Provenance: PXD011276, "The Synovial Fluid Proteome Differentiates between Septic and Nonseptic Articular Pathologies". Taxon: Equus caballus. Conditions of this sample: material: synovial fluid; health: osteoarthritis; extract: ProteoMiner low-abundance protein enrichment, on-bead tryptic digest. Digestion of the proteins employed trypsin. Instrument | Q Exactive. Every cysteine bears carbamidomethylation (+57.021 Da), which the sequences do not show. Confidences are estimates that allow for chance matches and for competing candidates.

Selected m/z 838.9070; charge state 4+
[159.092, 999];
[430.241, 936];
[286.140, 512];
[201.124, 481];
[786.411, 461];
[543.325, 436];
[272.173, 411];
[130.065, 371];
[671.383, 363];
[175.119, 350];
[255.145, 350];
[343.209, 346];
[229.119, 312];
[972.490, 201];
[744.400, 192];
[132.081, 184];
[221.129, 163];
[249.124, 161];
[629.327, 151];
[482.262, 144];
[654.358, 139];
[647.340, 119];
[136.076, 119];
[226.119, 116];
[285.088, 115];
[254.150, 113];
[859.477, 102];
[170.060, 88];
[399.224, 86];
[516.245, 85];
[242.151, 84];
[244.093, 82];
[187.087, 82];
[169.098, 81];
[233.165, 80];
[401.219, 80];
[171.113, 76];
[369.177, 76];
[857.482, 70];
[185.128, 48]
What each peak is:
y1 +R 175.119
y2 +P 272.173
y3 +A 343.209
y4 +S 430.241
y5 +L 543.325
y6 +Q 671.383
y7 +D 786.411
y8 +W 972.490
b2 +DL 229.119
b3 +G 286.140
b4 +L 399.224
b6 +TF 647.340
y2-17 255.145
y6-17 654.358
b5-18 482.262
b6-18 629.327
a2 201.124
int. AP 169.098
int. LG 171.113
int. TF-28 221.129
int. PQ 226.119
int. LQ 242.151
int. DQ 244.093
int. TF 249.124
immonium W 159.092
Candidates, best first:
1. DLGLTFLQGPQTQSHPGLGSEGCWDQLSAPR, probability 90%
Modified residues: only the fixed ones
Share of listed intensity explained: 81%
Bonds covered: 12 of 30
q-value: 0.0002
Neutral mass: 3351.599 Da
Stretches of unproven order: D1-L2, T5-F6, L7-C23